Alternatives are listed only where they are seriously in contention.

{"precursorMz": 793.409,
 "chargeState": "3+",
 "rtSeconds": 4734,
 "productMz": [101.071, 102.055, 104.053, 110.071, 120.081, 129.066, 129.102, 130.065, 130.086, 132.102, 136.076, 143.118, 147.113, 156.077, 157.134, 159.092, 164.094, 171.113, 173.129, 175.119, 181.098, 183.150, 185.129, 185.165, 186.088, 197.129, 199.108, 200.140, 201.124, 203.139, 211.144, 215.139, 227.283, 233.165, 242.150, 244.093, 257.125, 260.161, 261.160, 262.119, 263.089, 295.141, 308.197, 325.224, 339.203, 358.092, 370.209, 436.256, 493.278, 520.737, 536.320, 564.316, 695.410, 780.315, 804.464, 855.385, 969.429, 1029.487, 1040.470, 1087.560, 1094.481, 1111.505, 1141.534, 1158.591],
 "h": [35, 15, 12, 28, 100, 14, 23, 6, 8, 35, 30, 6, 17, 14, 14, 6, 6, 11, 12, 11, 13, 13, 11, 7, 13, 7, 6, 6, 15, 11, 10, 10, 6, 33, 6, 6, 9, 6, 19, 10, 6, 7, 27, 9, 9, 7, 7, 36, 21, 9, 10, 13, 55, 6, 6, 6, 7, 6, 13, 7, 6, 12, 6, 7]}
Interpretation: IFSGSYAENAAFNPTLPPLQGAL - 0.90
PTMs: none
Formula: C110H164N26O33
Theoretical neutral mass: 2377.1954 Da
Precursor neutral mass: 2377.205 Da
Specificity: one end was not made by the enzyme
Order not shown by the fragments: I1-F2, S3-E8, F12-L16, P17-Q20
Assigned peaks: 101.071 Imm-Q | 102.055 Imm-E | 120.081 Imm-F | 132.102 y1 | 136.076 Imm-Y | 185.129 y2-H2O | 203.139 y2 | 233.165 a2 | 242.150 y3-H2O | 257.125 internal NAA | 260.161 y3 | 261.160 b2 | 308.197 internal LPP | 339.203 internal PLQ | 370.209 y4-H2O | 436.256 internal PPLQ | 493.278 internal PPLQG | 564.316 internal PPLQGA | 695.410 y7 | 855.385 b8 | 969.429 b9 | 1040.470 b10 | 1094.481 b11-NH3 | 1111.505 b11

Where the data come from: The proteins underwent trypsin digestion. Fragmentation type: HCD.